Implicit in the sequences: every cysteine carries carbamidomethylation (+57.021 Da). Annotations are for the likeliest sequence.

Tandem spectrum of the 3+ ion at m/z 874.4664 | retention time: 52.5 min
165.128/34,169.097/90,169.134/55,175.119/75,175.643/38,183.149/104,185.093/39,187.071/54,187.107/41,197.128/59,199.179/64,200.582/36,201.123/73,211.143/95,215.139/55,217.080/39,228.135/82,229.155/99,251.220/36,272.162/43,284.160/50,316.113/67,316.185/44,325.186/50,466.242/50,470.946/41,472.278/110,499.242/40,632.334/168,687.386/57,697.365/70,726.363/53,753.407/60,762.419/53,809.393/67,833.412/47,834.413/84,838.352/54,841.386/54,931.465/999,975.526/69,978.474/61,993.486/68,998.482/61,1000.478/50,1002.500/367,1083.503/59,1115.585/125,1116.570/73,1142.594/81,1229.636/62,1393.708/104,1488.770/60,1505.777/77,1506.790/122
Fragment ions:
ion	m/z
y1 +R	175.119
y6	632.334
y8 +AM	834.413
y9 +P	931.465
y9++	466.242
y10 +A	1002.500
y11 +I	1115.585
b5	472.278
b14	1393.708
b15 +L	1506.790
b3-H2O	284.160
b10-H2O	975.526
b15-H2O	1488.770
internal AP	169.097
internal PS	185.093
internal TL-H2O	197.128
internal LS	201.123
internal TL	215.139
internal SE	217.080
internal TLG	272.162
Plausible peptides:
1. STLGLSYGLTLSEALIAPAMPSTTAR (probable, 90%)
PTMs: none
Chemical formula: C115H193N29O38S
Measured neutral mass: 2620.377 Da

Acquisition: Source species: Nicotiana benthamiana. Sample details: material: leaf; treatment: biotin labelling; extract: streptavidin enrichment of biotinylated proteins. Protease for the digest: trypsin. Spectra were recorded on Q Exactive using HCD fragmentation.